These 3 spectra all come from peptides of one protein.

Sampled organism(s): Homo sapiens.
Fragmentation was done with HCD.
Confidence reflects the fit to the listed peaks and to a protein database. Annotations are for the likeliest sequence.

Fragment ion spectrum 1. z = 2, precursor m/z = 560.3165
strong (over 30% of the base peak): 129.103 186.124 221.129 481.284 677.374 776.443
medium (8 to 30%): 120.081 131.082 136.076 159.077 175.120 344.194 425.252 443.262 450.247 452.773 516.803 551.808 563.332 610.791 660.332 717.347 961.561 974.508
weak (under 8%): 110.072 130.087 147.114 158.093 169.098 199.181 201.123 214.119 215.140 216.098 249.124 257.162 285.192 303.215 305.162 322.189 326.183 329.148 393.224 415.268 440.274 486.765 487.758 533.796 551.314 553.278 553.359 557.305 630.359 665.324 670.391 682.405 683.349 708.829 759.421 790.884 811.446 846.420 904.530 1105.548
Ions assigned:
776.443,y(7)
677.374,y(6)
186.124,int GK
481.284,y(9)++
450.247,y(4)
443.262,b(5)
961.561,y(9)
563.332,y(5)
120.081,immonium F
551.808,p-NH3++
131.082,a(2)
425.252,b(5)-H2O
175.120,y(1)
452.773,y(8)++
159.077,b(2)
516.803,y(10)++
344.194,b(4)
214.119,int VN
551.314,p-H2O++
759.421,y(7)-NH3
322.189,y(2)
257.162,int AGK
326.183,b(4)-H2O
415.268,a(5)
557.305,b(6)
216.098,b(3)
670.391,b(7)
285.192,int GKV
158.093,y(1)-NH3
305.162,y(2)-NH3
393.224,y(3)
Match: SAGKVNLGAFR (prob. 99%)

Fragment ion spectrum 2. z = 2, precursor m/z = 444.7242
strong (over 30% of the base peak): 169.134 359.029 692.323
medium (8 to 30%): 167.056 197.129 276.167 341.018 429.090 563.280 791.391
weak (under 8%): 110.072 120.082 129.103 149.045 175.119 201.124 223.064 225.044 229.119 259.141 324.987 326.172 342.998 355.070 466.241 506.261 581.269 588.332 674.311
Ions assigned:
692.323,y(6)
169.134,a(2)
791.391,y(7)
563.280,y(5)
197.129,b(2)
276.167,y(2)
674.311,y(6)-H2O
326.172,b(3)
175.119,y(1)
506.261,y(4)
201.124,int VE-CO
229.119,int VE
259.141,y(2)-NH3
Match: PVEGTETR (prob. 99%)

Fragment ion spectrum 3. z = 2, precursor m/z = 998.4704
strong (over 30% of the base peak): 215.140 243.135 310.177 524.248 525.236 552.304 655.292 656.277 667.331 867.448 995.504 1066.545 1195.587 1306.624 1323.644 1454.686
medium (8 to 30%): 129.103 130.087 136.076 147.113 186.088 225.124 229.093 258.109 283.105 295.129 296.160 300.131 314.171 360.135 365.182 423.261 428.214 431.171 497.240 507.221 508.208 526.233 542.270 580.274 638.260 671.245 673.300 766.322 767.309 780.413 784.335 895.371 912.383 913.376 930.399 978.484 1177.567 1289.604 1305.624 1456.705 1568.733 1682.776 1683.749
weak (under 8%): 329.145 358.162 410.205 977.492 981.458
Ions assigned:
1066.545,y(9)
867.448,y(7)
1195.587,y(10)
310.177,y(2)
1323.644,y(11)
667.331,y(5)
1306.624,y(11)-NH3
525.236,b(5)-NH3
995.504,y(8)
243.135,b(2)
552.304,y(4)
656.277,b(6)-NH3
215.140,a(2)
524.248,b(5)-H2O
655.292,b(6)-H2O
1454.686,y(12)
423.261,y(3)
978.484,y(8)-NH3
780.413,y(6)
147.113,y(1)
229.093,int NN
186.088,int AN
1568.733,y(13)
913.376,b(8)-NH3
300.131,int ANN
673.300,b(6)
129.103,y(1)-H2O
1177.567,y(10)-H2O
360.135,int NNM
1305.624,y(11)-H2O
258.109,int QE
314.171,b(3)
296.160,b(3)-H2O
225.124,b(2)-H2O
784.335,b(7)-NH3
1682.776,y(14)
136.076,immonium Y
912.383,b(8)-H2O
428.214,b(4)
130.087,y(1)-NH3
431.171,int ANNM
930.399,b(8)
410.205,b(4)-H2O
358.162,int IDE
977.492,y(8)-H2O
329.145,int QEA
Match: ELANNMQEAQSIDEIYK (prob. 99%)

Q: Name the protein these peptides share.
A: COP9 signalosome complex subunit 5 (COPS5, Q92905).

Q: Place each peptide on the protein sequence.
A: ELANNMQEAQSIDEIYK (14-30), PVEGTETR (99-106), SAGKVNLGAFR (177-187).

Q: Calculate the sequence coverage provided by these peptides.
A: 36 of 334 amino acid residues (11%).